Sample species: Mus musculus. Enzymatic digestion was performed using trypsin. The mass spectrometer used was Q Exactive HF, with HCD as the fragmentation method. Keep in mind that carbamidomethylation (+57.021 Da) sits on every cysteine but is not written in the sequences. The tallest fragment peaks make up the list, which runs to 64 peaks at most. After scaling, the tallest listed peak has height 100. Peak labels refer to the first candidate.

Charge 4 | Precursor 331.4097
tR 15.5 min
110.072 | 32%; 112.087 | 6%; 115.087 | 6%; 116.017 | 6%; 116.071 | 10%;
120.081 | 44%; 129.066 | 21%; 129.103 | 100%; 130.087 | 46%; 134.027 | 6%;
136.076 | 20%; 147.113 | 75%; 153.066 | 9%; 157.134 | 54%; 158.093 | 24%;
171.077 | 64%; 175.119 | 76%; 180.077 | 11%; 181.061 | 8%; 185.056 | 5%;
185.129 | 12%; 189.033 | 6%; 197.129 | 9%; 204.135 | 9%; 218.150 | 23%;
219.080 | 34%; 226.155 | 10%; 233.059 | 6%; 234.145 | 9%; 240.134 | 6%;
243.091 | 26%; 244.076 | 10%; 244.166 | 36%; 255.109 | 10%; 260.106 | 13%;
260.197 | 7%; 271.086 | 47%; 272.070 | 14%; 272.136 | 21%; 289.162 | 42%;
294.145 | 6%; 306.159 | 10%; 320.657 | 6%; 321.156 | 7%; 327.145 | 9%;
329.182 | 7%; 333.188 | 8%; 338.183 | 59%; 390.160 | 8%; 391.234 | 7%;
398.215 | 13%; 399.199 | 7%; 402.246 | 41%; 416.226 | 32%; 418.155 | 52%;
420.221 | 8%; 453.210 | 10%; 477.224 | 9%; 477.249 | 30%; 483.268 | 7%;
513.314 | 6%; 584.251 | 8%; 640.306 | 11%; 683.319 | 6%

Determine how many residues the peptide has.
11 amino acid residues.

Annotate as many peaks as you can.
175.119,y1+
338.183,y2+
110.072,H immonium
158.093,y1-NH3+
136.076,Y immonium
640.306,b6+
453.210,y3+
584.251,y4+
321.156,y2-NH3+
112.087,R-NH3 immonium
683.319,y5+
320.657,b6++

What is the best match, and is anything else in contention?
ASKDTHVMDYR
Confidence: almost certain
Not ruled out: none close

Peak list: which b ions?
b6.